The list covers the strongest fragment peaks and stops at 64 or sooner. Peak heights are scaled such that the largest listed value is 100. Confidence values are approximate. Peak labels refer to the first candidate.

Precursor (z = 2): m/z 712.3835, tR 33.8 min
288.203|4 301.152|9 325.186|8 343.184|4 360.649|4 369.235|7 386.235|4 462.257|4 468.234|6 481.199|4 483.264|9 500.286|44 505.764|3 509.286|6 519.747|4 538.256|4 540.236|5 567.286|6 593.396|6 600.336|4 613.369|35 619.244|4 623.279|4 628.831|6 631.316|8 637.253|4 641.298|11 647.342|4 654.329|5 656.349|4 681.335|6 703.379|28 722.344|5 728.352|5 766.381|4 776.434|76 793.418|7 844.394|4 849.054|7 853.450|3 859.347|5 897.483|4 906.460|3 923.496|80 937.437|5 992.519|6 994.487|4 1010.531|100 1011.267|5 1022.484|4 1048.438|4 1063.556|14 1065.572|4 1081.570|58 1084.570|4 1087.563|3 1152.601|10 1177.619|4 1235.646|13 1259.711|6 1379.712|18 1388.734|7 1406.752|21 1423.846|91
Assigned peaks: y_4 at 500.29, y_5 at 613.37, y_6 at 776.43, y_7 at 923.50, y_7 2+ at 462.26, y_8 at 1010.53, y_8 2+ at 505.76, y_9 at 1081.57, y_10 at 1152.60, y_8-H2O at 992.52, y_9-H2O at 1063.56, y_11-H2O at 1235.65, b_4-H2O at 325.19, b_6-H2O at 483.26, b_9-H2O at 906.46, precursor-H2O 2+ at 703.38, internal GTAA at 301.15
Match: IGTAASFYLPLDR [99%]
Mods: none
Elemental formula: C66H102N16O19
Bonds covered: 7 of 12
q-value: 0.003
Observed mass: 1422.752 Da

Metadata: The sample is from Phytophthora nicotianae. Experimental condition: material: zoospore cell body membrane fraction; time: zoospore stage; medium: V8 liquid medium, then 2% water agar for 7 days, zoospores released in water; extract: membrane-enriched (Mem-PER), SDS-PAGE gel band in-gel tryptic digest. The enzyme used for digestion was trypsin. Note that the instrument was timsTOF Pro.